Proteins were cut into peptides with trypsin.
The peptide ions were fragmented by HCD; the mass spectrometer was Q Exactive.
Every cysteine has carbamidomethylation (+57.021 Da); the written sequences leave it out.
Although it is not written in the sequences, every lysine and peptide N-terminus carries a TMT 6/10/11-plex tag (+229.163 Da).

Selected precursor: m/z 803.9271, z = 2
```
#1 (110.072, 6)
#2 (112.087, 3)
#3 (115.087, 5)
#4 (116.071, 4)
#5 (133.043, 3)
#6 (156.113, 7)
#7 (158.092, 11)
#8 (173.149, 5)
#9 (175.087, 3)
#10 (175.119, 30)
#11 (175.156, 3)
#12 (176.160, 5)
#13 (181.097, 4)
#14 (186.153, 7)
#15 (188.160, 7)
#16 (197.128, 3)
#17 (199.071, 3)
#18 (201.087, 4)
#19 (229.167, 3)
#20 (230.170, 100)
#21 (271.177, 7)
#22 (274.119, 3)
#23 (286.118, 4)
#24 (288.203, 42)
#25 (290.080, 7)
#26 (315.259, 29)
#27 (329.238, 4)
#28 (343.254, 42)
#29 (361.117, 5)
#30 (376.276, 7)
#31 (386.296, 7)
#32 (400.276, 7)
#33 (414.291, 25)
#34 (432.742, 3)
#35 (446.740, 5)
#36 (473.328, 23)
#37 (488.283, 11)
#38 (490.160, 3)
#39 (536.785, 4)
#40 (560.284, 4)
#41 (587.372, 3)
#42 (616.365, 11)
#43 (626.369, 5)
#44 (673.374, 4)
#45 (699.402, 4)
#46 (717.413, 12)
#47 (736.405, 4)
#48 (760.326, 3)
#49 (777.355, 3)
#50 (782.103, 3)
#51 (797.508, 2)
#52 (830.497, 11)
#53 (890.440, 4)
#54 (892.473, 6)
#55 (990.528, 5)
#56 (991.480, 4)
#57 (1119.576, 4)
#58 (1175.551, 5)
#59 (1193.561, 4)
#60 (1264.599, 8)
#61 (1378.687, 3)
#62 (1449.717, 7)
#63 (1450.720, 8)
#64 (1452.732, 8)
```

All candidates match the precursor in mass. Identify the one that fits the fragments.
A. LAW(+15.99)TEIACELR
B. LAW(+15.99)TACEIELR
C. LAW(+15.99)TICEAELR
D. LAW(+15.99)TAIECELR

The answer is C. Looking at matched b and y ions, we get 10 for A, 10 for B, 15 for C and 10 for D.

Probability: 0.90
Peaks accounted for: 175.119 is y1 | 288.203 is y2 | 488.283 is y4 | 777.355 is y6 | 890.440 is y7 | 991.480 is y8 | 1193.561 is y9 | 1264.599 is y10 | 343.254 is b1 | 414.291 is b2 | 616.365 is b3 | 717.413 is b4 | 830.497 is b5 | 990.528 is b6 | 1119.576 is b7 | 158.092 is y1-NH3 | 271.177 is y2-NH3 | 760.326 is y6-NH3 | 1175.551 is y9-H2O | 699.402 is b4-H2O | 315.259 is a1 | 386.296 is a2 | 201.087 is internal-EA | 274.119 is internal-AW(+15.99) | 290.080 is internal-CE | 361.117 is internal-CEA | 490.160 is internal-CEAE | 112.087 is immonium R-NH3 | 133.043 is immonium C(cam) | 230.170 is cleaved tag